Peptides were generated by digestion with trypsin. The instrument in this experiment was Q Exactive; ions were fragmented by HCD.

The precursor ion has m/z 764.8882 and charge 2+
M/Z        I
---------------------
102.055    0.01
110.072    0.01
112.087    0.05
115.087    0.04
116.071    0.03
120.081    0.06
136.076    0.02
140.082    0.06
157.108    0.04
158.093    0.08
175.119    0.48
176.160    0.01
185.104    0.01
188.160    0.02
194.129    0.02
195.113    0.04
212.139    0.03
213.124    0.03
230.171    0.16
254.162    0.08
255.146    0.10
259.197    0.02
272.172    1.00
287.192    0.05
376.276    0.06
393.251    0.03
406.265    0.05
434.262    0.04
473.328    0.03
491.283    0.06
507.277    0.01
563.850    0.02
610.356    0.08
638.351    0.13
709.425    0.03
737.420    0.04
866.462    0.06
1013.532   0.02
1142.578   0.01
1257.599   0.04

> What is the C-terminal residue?
Arginine, written R.

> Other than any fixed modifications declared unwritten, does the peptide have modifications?
Reportable modification: yes; a TMT 6/10/11-plex tag on the N-terminus.

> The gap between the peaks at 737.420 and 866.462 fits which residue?
The difference is 129.042, which corresponds to glutamate (E), residue mass 129.043.

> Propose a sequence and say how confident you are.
{"(+229.16)-GFGFVEFEDPR": "99%"}

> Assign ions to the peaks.
immonium E 102.055
immonium R-NH3 112.087
immonium F 120.081
y1-H2O 157.108
y1-NH3 158.093
y1 175.119
intact tag 230.171
y2-H2O 254.162
y2-NH3 255.146
a1 259.197
y2 272.172
b1 287.192
a2 406.265
b2 434.262
b3 491.283
a4 610.356
b4 638.351
a5 709.425
b5 737.420
b6 866.462
b7 1013.532
b8 1142.578
b9 1257.599

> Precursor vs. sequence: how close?
That is an error of +3.8 ppm, since the calculated m/z is 764.8853.